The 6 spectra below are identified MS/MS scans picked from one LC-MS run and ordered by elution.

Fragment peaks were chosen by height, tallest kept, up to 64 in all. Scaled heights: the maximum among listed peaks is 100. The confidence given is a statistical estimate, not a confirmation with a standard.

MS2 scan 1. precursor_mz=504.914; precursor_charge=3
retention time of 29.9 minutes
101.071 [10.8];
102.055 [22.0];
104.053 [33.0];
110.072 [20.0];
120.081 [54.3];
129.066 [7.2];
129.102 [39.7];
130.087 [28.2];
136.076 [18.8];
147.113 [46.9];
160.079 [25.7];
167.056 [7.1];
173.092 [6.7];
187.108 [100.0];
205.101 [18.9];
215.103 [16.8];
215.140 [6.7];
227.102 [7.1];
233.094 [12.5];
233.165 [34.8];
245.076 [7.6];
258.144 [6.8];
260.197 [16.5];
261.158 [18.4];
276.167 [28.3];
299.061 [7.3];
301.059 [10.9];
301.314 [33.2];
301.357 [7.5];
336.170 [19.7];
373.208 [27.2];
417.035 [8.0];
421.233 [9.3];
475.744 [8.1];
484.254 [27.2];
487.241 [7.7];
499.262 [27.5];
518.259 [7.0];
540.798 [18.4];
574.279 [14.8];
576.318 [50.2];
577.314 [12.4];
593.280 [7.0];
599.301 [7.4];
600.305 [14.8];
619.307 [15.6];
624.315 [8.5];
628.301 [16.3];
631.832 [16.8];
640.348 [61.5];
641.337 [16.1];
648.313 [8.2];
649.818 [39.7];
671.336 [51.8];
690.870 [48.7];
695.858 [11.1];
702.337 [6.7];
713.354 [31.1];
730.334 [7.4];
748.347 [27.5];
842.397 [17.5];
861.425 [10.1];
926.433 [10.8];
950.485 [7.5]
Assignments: [(147.113, "y1 +K"), (373.208, "y3 +PE"), (187.108, "y3^2"), (487.241, "y4 +N"), (574.279, "y5 +S"), (671.336, "y6 +P"), (336.170, "y6^2"), (593.280, "y10^2"), (649.818, "y11^2 +L"), (215.103, "b2 +DV"), (713.354, "b6"), (842.397, "b7 +E"), (129.102, "y1-H2O"), (130.087, "y1-NH3"), (258.144, "y2-H2O"), (499.262, "LRND internal"), (102.055, "immonium E")]
Best match: DVLRNDEPSNPEK (confidence 0.99)

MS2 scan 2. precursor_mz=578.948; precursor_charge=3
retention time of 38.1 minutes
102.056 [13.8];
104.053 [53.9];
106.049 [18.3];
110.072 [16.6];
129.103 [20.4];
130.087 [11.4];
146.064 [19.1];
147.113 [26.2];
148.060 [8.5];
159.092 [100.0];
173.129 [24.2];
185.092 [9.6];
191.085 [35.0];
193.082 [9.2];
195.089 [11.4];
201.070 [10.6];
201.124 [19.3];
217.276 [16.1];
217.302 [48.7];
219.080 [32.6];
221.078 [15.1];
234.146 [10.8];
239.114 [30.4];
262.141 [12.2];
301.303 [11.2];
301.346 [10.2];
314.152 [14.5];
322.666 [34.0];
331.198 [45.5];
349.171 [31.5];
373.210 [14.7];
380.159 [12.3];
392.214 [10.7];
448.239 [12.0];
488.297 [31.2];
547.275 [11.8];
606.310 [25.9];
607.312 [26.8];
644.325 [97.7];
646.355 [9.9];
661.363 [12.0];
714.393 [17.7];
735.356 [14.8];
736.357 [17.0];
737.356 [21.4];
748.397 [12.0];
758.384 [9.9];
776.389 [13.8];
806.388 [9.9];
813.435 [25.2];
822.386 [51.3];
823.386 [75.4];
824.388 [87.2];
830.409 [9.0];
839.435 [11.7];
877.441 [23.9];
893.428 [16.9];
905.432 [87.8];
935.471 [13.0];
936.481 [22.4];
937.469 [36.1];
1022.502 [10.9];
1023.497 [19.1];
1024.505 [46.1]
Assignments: [(147.113, "y1 +K"), (234.146, "y2 +S"), (331.198, "y3 +P"), (547.275, "y5 +SE"), (644.325, "y6 +P"), (322.666, "y6^2"), (830.409, "y7 +W"), (776.389, "b8"), (905.432, "b9 +E"), (129.103, "y1-H2O"), (130.087, "y1-NH3"), (314.152, "y6-NH3^2"), (758.384, "b8-H2O"), (748.397, "a8"), (877.441, "a9"), (102.056, "immonium E"), (159.092, "immonium W")]
Best match: GLRTSSSSEWPSEPSK (confidence 0.90)

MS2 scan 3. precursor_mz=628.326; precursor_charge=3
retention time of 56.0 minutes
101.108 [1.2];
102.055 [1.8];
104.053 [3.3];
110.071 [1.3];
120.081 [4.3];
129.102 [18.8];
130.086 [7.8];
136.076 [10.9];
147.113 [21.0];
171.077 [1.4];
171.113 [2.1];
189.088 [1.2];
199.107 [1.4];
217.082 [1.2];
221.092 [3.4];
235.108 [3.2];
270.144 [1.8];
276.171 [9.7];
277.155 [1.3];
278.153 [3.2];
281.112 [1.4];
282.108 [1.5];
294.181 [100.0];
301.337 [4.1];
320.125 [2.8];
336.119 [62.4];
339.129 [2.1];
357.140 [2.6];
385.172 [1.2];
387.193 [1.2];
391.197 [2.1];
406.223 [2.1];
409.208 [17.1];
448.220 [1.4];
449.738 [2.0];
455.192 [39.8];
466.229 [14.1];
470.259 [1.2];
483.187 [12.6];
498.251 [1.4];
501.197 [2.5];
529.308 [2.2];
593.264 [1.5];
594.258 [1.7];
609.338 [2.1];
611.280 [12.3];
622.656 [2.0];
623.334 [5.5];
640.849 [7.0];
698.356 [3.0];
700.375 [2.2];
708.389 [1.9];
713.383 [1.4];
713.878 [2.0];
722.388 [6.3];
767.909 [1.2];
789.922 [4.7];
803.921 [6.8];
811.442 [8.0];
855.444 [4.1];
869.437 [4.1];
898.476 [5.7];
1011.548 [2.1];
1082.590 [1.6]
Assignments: [(147.113, "y1 +K"), (529.308, "y4 +PRE"), (811.442, "y7 +PAN"), (406.223, "y7^2"), (898.476, "y8 +S"), (449.738, "y8^2"), (1011.548, "y9 +L"), (1082.590, "y10 +A"), (640.849, "y12^2 +PT"), (698.356, "y13^2 +D"), (217.082, "b2 +ES"), (129.102, "y1-H2O"), (130.086, "y1-NH3"), (357.140, "b4-H2O"), (102.055, "a1"), (189.088, "a2"), (101.108, "immonium K")]
Best match: ESTGLDPTALSPANPREK (confidence 0.90)

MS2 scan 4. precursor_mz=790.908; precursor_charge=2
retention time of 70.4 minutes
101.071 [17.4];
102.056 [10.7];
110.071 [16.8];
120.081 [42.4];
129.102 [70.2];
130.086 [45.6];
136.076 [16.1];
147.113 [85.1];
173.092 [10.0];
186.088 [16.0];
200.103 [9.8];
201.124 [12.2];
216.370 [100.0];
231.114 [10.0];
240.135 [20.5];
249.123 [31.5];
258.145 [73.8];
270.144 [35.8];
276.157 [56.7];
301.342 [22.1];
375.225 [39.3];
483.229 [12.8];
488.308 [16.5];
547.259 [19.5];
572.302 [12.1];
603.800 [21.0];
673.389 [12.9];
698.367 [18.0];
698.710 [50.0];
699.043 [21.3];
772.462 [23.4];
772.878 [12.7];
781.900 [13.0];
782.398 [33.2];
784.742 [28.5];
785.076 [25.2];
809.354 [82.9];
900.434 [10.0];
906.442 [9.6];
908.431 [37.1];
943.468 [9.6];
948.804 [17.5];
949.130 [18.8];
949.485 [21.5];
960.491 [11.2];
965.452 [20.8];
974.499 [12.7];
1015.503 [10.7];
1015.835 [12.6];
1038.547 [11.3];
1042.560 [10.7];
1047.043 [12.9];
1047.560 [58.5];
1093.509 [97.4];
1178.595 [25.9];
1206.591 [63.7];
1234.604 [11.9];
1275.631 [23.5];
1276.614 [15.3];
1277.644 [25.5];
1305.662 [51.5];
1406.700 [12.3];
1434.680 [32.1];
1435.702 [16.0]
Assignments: [(147.113, "y1 +K"), (276.157, "y2 +E"), (375.225, "y3 +V"), (488.308, "y4 +L"), (673.389, "y6 +GQ"), (772.462, "y7 +V"), (809.354, "b6"), (908.431, "b7 +V"), (965.452, "b8 +G"), (483.229, "b8^2"), (1093.509, "b9 +Q"), (547.259, "b9^2"), (1206.591, "b10 +L"), (603.800, "b10^2"), (1305.662, "b11 +V"), (129.102, "y1-H2O"), (130.086, "y1-NH3"), (258.145, "y2-H2O"), (1406.700, "y12-H2O"), (1178.595, "a10"), (781.900, "prec-H2O^2"), (782.398, "prec-NH3^2"), (186.088, "GQ internal"), (101.071, "immonium Q"), (102.056, "immonium E"), (136.076, "immonium Y")]
Best match: RYTWSDVGQLVEK (confidence 0.99)

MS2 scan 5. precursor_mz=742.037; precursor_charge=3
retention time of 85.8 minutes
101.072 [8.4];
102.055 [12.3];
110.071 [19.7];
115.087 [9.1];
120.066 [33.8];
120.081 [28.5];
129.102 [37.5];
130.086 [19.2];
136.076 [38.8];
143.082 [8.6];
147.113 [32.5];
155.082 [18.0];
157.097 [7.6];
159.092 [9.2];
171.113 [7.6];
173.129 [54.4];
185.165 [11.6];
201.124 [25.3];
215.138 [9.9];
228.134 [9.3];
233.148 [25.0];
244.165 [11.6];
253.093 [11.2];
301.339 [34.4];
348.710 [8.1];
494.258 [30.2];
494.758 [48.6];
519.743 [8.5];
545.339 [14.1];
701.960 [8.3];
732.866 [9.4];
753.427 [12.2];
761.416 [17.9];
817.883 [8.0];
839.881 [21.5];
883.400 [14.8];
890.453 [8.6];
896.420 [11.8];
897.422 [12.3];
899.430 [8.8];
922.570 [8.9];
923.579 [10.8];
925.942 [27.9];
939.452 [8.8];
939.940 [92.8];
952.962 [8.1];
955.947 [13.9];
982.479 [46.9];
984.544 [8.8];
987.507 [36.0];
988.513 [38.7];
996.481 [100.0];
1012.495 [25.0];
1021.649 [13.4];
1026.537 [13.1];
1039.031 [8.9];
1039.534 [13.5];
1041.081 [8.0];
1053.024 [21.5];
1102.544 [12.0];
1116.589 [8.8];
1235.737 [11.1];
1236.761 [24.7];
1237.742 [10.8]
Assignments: [(120.066, "y1 +T"), (233.148, "y2 +I"), (955.947, "y16^2"), (1012.495, "y17^2 +I"), (201.124, "b2 +SI"), (817.883, "b14^2"), (883.400, "b15^2 +M"), (939.940, "b16^2 +L"), (996.481, "b17^2 +I"), (1053.024, "b18^2 +I"), (102.055, "y1-H2O"), (215.138, "y2-H2O"), (494.258, "y8-NH3^2"), (1102.544, "y9-NH3"), (173.129, "a2")]
Best match: SIINSMSESRDREEMLIIT (confidence 0.90)
Looks chimeric with: AALNAVRLLVVDPETDERLK, charge 3, m/z 741.42; its peaks: b2 143.082, y1 147.113, y4 545.339, y6 761.416, y8 987.507, b10 1021.649

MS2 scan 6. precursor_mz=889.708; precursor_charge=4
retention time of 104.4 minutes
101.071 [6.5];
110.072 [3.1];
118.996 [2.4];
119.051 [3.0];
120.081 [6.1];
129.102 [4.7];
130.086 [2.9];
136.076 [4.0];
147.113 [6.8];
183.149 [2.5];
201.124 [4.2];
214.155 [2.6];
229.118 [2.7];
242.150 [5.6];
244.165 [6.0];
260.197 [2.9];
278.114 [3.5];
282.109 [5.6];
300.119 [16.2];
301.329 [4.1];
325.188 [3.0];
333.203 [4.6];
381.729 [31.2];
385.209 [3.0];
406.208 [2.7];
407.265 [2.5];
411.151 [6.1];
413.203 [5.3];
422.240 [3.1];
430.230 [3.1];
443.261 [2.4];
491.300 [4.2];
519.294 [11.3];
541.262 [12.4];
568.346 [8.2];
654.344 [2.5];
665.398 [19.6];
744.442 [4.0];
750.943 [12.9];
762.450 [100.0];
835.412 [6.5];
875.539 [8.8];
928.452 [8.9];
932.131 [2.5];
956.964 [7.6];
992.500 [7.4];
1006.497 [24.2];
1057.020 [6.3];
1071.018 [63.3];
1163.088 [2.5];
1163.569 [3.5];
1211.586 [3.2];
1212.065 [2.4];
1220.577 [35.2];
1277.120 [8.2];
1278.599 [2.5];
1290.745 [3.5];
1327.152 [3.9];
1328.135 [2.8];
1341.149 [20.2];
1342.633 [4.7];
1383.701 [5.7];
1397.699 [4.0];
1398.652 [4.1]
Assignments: [(147.113, "y1 +K"), (244.165, "y2 +P"), (568.346, "y5 +PNL"), (665.398, "y6 +P"), (333.203, "y6^2"), (762.450, "y7 +P"), (381.729, "y7^2"), (875.539, "y8 +I"), (835.412, "b14^2"), (928.452, "b15^2 +W"), (956.964, "b16^2 +G"), (1006.497, "b17^2 +V"), (1071.018, "b18^2 +E"), (1220.577, "b21^2 +PSD"), (1277.120, "b22^2 +L"), (1341.149, "b23^2 +Q"), (1397.699, "b24^2 +I"), (932.131, "b24^3"), (129.102, "y1-H2O"), (130.086, "y1-NH3"), (1212.065, "b21-NH3^2"), (201.124, "VE-CO internal"), (214.155, "LQ-CO internal"), (229.118, "VE internal"), (242.150, "LQ internal"), (282.109, "PSD-H2O internal"), (300.119, "PSD internal"), (325.188, "PNL internal"), (406.208, "PPPN internal"), (413.203, "VEPS internal"), (422.240, "PPNL internal"), (519.294, "PPPNL internal"), (541.262, "PSDLQ internal"), (654.344, "PSDLQI internal"), (101.071, "immonium Q"), (120.081, "immonium F"), (136.076, "immonium Y")]
Best match: FSSDRTITEYAREIWGVEPSDLQIPPPNLPK (confidence 0.90)

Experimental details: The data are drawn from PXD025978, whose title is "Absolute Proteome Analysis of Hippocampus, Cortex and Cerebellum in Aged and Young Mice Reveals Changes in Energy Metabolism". The sample material stems from Mus musculus. Proteins were proteolysed with trypsin. The instrument in this experiment was Q Exactive HF; ions were fragmented by HCD.